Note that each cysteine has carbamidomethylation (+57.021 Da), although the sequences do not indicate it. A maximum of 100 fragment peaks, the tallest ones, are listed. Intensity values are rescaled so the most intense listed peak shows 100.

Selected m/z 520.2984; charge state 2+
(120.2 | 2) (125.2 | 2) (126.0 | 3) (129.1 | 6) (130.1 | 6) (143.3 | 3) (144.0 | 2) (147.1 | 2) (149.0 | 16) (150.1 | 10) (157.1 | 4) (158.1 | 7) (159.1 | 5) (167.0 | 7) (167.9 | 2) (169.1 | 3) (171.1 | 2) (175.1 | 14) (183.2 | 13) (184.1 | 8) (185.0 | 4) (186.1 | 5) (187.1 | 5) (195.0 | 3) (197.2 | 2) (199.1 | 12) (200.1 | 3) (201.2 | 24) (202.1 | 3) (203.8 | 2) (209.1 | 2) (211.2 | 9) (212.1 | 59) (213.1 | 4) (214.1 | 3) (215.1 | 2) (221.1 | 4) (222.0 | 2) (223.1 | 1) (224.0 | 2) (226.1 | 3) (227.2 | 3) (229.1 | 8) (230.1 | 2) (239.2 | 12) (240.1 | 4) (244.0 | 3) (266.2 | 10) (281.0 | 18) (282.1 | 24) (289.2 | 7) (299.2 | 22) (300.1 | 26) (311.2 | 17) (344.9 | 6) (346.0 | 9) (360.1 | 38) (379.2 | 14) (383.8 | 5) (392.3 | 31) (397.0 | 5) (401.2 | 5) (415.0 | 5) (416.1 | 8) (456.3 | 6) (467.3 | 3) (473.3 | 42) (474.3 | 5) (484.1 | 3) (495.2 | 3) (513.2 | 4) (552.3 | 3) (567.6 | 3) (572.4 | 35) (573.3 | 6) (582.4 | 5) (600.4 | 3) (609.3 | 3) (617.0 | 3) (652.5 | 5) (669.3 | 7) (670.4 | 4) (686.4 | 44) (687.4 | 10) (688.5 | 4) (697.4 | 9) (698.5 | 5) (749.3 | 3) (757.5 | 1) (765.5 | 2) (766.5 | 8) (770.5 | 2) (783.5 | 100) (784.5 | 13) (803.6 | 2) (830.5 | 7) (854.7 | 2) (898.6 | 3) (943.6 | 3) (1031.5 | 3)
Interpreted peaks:
175.1: y1
289.2: y2
360.1: y3
473.3: y4
572.4: y5
686.4: y6
783.5: y7
392.3: y7++
456.3: y4-NH3
765.5: y7-H2O
766.5: y7-NH3
239.2: b2-H2O
229.1: a2
474.3: y4 13C
573.3: y5 13C
687.4: y6 13C
784.5: y7 13C
Best hit: [Acetyl]-TIPNVLANR
Assignment confidence: 99%
Chemical formula: C45H78N14O14; Calculated monoisotopic mass: 1038.5822 Da; Precursor mass error: +0.1 ppm; Matched intensity: 42%; Cleavages seen: 7 of 8; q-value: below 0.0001; Species: Mycolicibacterium smegmatis; Precursor neutral mass: 1038.582 Da; Order taken from the database: T1-I2

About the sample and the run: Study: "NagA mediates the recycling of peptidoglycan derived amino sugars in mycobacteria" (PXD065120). Sample: Mycolicibacterium smegmatis. Recorded for this sample: material: whole cells; medium: Middlebrook 7H9; time: mid-exponential phase (OD600 0.8); genotype: wild type. Proteins were cut into peptides with trypsin. Note that the instrument was Orbitrap Fusion. Fragment m/z values are accurate only to about 0.5.